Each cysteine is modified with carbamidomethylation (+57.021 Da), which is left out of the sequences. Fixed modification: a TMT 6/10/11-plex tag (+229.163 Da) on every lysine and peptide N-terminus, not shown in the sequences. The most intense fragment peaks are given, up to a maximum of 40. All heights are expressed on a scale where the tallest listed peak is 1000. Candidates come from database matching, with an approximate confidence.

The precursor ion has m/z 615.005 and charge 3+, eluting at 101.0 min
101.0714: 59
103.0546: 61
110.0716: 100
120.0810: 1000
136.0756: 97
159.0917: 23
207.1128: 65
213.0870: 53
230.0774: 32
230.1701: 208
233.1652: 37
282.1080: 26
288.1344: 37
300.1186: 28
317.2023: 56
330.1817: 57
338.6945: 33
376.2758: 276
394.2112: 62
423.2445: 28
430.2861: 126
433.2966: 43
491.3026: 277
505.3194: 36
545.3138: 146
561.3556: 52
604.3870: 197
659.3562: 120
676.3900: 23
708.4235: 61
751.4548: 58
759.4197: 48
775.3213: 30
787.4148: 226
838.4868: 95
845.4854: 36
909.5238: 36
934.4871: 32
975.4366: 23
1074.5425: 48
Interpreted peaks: 120.0810 (imm(F)); 491.3026 (y2); 376.2758 (y1); 787.4148 (b5); 230.1701 (cleaved tag); 604.3870 (y3); 430.2861 (b2); 659.3562 (b4); 838.4868 (y5); 101.0714 (imm(Q)); 751.4548 (y4); 317.2023 (b1); 1074.5425 (b8-H2O); 759.4197 (a5); 909.5238 (y6); 934.4871 (b6); 230.0774 (int ND)
What it could be: {"SLNDQFASFIDK": "98%"}
Molecular formula: C78[13C]8H133N17[15N]2O25; Calculated mass: 1841.9929 Da; Explained intensity: 71%; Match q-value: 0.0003; Taxon: Canis lupus; Observed mass: 1841.993 Da

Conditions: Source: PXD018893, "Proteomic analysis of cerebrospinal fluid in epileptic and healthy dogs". This sample is of Canis lupus familiaris origin. Sample conditions: material: cerebrospinal fluid. Cleavage enzyme: trypsin. What were the spectra measured on? Q Exactive Plus.